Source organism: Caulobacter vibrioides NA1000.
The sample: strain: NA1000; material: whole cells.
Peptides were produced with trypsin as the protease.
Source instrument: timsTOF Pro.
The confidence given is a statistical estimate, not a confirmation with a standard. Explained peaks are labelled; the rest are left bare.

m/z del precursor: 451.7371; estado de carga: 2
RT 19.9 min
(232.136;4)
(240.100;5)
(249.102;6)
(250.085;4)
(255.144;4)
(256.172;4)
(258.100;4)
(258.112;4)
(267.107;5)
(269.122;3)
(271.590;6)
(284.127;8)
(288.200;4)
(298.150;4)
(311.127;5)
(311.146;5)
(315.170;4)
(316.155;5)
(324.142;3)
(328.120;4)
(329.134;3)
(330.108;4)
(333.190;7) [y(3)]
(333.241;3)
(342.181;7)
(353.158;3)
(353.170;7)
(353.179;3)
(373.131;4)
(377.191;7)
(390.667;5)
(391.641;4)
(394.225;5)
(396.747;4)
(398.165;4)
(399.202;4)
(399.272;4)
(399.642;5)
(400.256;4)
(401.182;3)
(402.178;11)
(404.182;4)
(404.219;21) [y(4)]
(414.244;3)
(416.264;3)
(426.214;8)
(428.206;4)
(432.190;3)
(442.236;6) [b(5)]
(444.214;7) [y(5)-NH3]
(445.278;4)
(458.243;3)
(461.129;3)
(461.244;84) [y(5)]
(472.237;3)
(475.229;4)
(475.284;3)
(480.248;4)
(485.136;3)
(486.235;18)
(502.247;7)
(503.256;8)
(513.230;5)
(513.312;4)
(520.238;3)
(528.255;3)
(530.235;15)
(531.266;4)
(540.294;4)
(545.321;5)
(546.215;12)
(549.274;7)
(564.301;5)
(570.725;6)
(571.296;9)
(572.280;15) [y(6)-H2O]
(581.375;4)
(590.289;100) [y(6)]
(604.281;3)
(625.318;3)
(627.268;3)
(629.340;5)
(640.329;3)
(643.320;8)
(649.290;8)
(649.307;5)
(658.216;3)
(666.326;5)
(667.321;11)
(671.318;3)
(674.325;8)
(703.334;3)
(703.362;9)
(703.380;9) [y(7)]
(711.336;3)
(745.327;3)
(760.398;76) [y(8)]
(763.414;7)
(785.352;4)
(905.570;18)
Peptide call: AAGLEGATGR (secure, 99%)
Molecular formula: C36H63N13O14; Calculated monoisotopic mass: 901.4617 Da; Precursor mass error: -2.3 ppm; Cleavages seen: 6 of 9; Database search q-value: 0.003; Taxon: Caulobacter vibrioides; Cleavage: one end was not made by the enzyme; Residues whose order the peaks leave open: T8-R10